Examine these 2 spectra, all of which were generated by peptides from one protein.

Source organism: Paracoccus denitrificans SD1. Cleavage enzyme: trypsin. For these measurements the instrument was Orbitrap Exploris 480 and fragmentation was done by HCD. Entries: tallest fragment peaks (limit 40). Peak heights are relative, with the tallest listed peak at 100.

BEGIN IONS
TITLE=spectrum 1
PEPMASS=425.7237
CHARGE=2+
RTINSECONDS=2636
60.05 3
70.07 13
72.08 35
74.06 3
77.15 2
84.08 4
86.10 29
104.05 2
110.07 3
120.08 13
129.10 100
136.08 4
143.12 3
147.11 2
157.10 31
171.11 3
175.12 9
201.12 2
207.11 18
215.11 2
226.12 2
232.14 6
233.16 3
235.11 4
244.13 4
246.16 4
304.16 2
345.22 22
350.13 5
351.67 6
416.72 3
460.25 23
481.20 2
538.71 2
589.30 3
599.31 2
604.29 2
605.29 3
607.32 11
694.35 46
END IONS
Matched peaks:
ion	m/z
S immonium	60.05
V immonium	72.08
L/I immonium	86.10
F immonium	120.08
a2	129.10
LG-CO internal	143.12
b2	157.10
LG internal	171.11
y1	175.12
SF-CO internal	207.11
y2-NH3	215.11
b3-H2O	226.12
y2	232.14
SF internal	235.11
b3	244.13
y5(2+)	304.16
y3	345.22
SFD internal	350.13
p-H2O(2+)	416.72
y4	460.25
y5	607.32
y6	694.35
Possible sequences:
  GVSFDLGR (99%)

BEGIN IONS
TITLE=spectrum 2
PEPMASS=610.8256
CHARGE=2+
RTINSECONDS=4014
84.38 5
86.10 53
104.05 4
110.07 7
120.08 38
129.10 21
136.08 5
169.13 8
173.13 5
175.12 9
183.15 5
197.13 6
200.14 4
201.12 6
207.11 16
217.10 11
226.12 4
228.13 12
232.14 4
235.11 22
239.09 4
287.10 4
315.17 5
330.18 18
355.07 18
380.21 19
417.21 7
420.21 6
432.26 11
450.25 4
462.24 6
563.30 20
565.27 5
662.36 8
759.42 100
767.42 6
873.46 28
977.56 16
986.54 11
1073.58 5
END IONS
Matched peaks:
ion	m/z
L/I immonium	86.10
M immonium	104.05
F immonium	120.08
PV-CO internal	169.13
SL-CO internal	173.13
y1	175.12
PV internal	197.13
LN-CO internal	200.14
SL internal	201.12
a2	207.11
b2-H2O	217.10
LN internal	228.13
y2	232.14
b2	235.11
SLN internal	315.17
b3-H2O	330.18
y7(2+)	380.21
y4	432.26
b4	462.24
y5	563.30
y6	662.36
y7	759.42
y8	873.46
y9	986.54
y10	1073.58
Possible sequences:
  FSLNPVMTVGR (99%)

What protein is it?
ABC transporter related protein (Pden_1251, A1B1G2).

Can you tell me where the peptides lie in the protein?
GVSFDLGR (26-33), FSLNPVMTVGR (100-110).

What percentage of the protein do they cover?
19 of 284 residues, which is 7%.